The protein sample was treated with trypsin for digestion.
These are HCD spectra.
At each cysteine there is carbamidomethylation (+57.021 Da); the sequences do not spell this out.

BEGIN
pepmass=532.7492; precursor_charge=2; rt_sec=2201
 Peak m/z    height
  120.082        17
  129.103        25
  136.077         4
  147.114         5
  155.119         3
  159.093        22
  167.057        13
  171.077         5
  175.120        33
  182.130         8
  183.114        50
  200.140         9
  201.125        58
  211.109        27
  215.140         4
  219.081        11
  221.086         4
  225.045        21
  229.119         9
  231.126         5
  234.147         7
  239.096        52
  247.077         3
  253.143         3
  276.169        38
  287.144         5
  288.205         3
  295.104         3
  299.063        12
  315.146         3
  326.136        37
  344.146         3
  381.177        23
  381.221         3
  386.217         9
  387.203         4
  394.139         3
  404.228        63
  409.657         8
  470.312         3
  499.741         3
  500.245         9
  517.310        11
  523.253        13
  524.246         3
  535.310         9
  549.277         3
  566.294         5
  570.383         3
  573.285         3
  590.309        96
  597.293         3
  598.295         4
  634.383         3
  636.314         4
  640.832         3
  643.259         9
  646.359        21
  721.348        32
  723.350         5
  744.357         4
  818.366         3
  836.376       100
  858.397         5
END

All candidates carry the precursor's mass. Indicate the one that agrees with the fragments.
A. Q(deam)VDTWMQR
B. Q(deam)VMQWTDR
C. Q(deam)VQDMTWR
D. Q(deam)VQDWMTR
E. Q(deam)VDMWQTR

Chosen: E (Q(deam)VDMWQTR). Matched b and y ions per candidate: 5 for A, 3 for B, 3 for C, 4 for D and 8 for E.

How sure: 99%
Ions assigned:
- y6, 836.376
- y4, 590.309
- y3, 404.228
- a2, 201.125
- y2, 276.169
- b3-H2O, 326.136
- y1, 175.120
- y5, 721.348
- b2-H2O, 211.109
- imm(W), 159.093
- DM-CO internal, 219.081
- b5-H2O, 643.259
- b2, 229.119
- y3-H2O, 386.217
- y4-NH3++, 287.144
- y3-NH3, 387.203
- y6-H2O, 818.366
- y4-NH3, 573.285
- DM internal, 247.077
- b3, 344.146
- WQ internal, 315.146